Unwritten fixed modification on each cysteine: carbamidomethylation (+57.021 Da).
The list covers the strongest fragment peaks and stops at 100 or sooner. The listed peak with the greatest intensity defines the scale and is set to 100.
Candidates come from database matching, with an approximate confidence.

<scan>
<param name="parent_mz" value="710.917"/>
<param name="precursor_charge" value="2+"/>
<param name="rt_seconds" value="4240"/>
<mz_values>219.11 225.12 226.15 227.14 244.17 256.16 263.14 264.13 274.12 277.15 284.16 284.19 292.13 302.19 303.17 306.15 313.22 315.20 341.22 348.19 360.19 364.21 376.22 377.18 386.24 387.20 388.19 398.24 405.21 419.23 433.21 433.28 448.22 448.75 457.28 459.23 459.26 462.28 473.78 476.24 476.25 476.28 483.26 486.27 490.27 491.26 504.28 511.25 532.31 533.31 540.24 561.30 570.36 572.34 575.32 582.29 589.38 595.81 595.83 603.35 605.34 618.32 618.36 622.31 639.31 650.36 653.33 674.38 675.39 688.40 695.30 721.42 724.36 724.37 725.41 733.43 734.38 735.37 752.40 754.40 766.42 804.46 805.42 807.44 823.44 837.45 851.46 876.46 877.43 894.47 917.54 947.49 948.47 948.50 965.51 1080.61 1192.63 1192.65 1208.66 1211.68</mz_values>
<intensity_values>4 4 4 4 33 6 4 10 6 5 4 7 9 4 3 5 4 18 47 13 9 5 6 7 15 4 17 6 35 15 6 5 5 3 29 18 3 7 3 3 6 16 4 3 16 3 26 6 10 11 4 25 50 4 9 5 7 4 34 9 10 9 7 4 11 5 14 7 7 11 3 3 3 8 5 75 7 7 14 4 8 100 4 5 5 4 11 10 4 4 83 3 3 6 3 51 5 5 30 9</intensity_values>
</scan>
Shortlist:
1. VIQYLAYIAAAPK (0.99)
PTMs: none
Chemical formula: C69H109N15O17
Monoisotopic mass: 1419.8126 Da
Explained intensity: 58%
Bonds covered: 10 of 12
Measured neutral mass: 1419.819 Da
Stretches of unproven order: V1-I2, P12-K13
Fragment annotation: {"y2-NH3": 227.14, "y2": 244.17, "int. IAA": 256.16, "int. YL": 277.15, "int. QY": 292.13, "a3": 313.22, "y3": 315.20, "b3": 341.22, "int. YLA": 348.19, "y4": 386.24, "int. IQY": 405.21, "int. AYIA": 419.23, "y5": 457.28, "int. QYLA": 476.25, "a4": 476.28, "b4-H2O": 486.27, "b4": 504.28, "int. YLAY": 511.25, "y6": 570.36, "b6": 688.40, "y7": 733.43, "y8": 804.46, "b7": 851.46, "y9": 917.54, "y10": 1080.61, "y11": 1208.66}

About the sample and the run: The sample was obtained from Adineta vaga. Sample conditions: material: whole animal soluble protein extract. Digestion enzyme: trypsin. The instrument in this experiment was timsTOF Pro.